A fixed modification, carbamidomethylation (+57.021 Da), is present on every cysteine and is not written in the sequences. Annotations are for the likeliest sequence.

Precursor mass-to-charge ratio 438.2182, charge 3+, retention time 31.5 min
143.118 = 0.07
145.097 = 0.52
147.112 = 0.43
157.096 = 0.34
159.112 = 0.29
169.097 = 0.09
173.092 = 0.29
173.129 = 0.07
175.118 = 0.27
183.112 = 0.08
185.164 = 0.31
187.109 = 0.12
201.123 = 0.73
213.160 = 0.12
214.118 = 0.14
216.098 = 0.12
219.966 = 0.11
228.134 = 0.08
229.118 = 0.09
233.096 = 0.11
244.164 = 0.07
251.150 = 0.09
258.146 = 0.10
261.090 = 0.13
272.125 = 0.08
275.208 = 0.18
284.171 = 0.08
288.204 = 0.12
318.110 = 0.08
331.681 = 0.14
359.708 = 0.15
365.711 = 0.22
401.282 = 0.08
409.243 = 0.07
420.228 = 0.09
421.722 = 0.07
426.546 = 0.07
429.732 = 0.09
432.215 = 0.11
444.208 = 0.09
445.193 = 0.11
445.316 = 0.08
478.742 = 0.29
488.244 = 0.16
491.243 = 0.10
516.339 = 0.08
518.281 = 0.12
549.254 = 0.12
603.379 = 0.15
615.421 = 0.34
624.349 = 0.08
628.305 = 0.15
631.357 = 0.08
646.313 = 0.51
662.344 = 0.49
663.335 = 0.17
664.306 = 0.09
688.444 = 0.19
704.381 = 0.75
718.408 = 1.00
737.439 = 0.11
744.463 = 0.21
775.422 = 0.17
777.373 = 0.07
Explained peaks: 147.11: y1; 478.74: y10++; 628.31: y6; 216.10: a2; 432.22: parent-H2O+++; 258.15: y2-H2O; 491.24: y5; 421.72: y8++
Putative peptide: QDLGGTLHSGAEK
Certainty: 90%
Modifications: none
Elemental formula: C54H89N17O21
Measured neutral mass: 1311.633 Da
Order taken from the database: Q1-L3, T6-L7, S9-E12

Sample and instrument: Species: Cricetulus griseus. Sample details: strain: CHO-K1 (monoclonal antibody producing); material: cells; medium: SFM-II; treatment: 37 °C (no shift). Proteolysis was carried out with trypsin. Fragmentation by HCD; spectra measured on Orbitrap Eclipse.